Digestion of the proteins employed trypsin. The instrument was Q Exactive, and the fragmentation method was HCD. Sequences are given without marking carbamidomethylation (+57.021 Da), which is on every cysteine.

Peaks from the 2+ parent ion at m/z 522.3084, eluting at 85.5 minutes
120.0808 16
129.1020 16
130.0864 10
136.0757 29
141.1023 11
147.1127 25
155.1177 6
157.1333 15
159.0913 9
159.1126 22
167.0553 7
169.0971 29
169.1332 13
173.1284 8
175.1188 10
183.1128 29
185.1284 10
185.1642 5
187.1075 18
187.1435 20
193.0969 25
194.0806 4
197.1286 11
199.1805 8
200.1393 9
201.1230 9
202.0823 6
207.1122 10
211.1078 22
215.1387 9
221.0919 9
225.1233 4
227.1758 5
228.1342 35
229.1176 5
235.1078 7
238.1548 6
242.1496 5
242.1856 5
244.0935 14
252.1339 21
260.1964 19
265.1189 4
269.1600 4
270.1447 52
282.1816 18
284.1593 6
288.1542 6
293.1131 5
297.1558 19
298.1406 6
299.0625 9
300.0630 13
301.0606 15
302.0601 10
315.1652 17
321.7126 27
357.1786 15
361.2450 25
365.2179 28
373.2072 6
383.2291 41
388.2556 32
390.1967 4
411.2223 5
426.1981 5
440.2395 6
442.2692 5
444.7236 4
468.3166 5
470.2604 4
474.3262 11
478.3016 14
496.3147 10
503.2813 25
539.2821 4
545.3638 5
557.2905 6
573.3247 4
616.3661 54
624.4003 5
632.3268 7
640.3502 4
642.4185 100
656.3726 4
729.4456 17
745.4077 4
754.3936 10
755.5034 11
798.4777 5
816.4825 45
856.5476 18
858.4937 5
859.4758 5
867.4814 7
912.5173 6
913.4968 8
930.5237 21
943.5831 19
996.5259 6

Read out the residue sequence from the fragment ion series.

Converting the precursor at m/z 522.3084 (2+) to neutral mass gives 1042.602 Da.

y ladder (C-terminus first), start = water + proton (19.018):
y1 147.1127: +128.0949 = K
y2 260.1964: +113.0837 = L/I
y ion 388.2556: +128.0592 = maybe Q, or A + G; order not shown
y ion 503.2813: +115.0257 = D
y ion 616.3661: +113.0848 = L/I
y ion 729.4456: +113.0795 = L/I
y ion 816.4825: +87.0369 = S
y ion 930.5237: +114.0412 = N
Gap between the last y ion and the whole peptide (MH+): 113.09 = L/I

Series: b; read from: N-terminus; start: a proton (1.007):
b2 228.1342: +227.1269 = maybe A + R, or L/I + N, or Q + V; order not shown
b3 315.1652: +87.0310 = S

Together the steps give LNSLLD[gap 128.0592]LK, with each open stretch written as its mass. I and L are not distinguished.

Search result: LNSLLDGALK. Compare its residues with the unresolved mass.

- GA: calculated 128.059, observed 128.0592
The peptide's calculated mass is 1042.602 Da.

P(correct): 99%
Peak labels:
mz,ion
129.1020,y1-H2O+
130.0864,y1-NH3+
147.1127,y1+
200.1393,a2+
211.1078,b2-NH3+
228.1342,b2+
242.1496,internal GAL
242.1856,y2-H2O+
244.0935,internal DGA
260.1964,y2+
297.1558,b3-H2O+
298.1406,b3-NH3+
315.1652,b3+
357.1786,internal LDGA
388.2556,y4+
411.2223,b4-NH3+
503.2813,y5+
616.3661,y6+
729.4456,y7+
798.4777,y8-H2O+
816.4825,y8+
912.5173,y9-H2O+
913.4968,y9-NH3+
930.5237,y9+